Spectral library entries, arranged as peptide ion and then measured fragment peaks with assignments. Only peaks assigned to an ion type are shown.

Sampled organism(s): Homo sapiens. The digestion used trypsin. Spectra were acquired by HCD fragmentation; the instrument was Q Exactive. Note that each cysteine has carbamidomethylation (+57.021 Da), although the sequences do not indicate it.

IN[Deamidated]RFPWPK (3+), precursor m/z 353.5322
129.10	37	y1-H2O
130.09	13	y1-NH3
147.11	31	y1
159.09	12	imm. W
201.12	3	a2
226.16	29	y2-H2O
227.14	5	y2-NH3
244.17	100	y2
385.22	9	b3
415.74	7	y6++
419.20	32	N[Deamidated]RF internal
430.24	6	y3
464.74	6	y7-NH3++
473.25	49	y7++
504.29	3	a4
516.26	7	N[Deamidated]RFP internal
527.30	3	y4
532.29	6	b4
587.31	7	RFPW internal
Match probability: 99%

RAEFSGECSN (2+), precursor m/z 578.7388
133.04	30	imm. C(cam)
133.06	67	y1
187.07	14	GE internal
203.07	35	y2-NH3
220.08	7	CS-CO internal
220.09	43	y2
248.07	7	CS internal
357.19	20	b3
380.12	8	y3
476.26	7	a4
504.26	24	b4
591.29	36	b5
648.31	36	b6
749.36	36	a7
777.35	100	b7
909.39	23	a8
937.38	27	b8
996.42	24	a9
1024.42	16	b9
Match probability: 99%

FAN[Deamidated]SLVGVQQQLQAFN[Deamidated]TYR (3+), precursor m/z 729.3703
136.08	100	imm. Y
175.12	76	y1
191.12	29	a2
219.11	17	b2
334.14	12	b3
439.23	40	y3
516.25	11	b5-H2O
534.26	13	b5
554.26	21	y4
633.33	14	b6
701.33	35	y5
772.36	79	y6
789.41	15	b8
900.42	75	y7
1013.50	60	y8
1269.63	12	y10
Match probability: 98%

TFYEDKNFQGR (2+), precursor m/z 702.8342
136.08	52	imm. Y
158.09	5	y1-NH3
175.12	25	y1
221.13	100	a2
232.14	9	y2
244.13	9	DK internal
249.12	46	b2
265.12	9	YE-CO internal
293.11	10	YE internal
360.20	6	y3
408.14	7	YED internal
412.19	6	b3
432.72	7	y7++
488.23	7	y8-H2O++
497.24	7	y8++
507.27	14	y4
578.77	30	y9++
621.31	24	y5
652.31	13	y10++
749.41	24	y6
864.43	32	y7
975.47	5	y8-H2O
993.48	34	y8
1156.54	44	y9
Match probability: 99%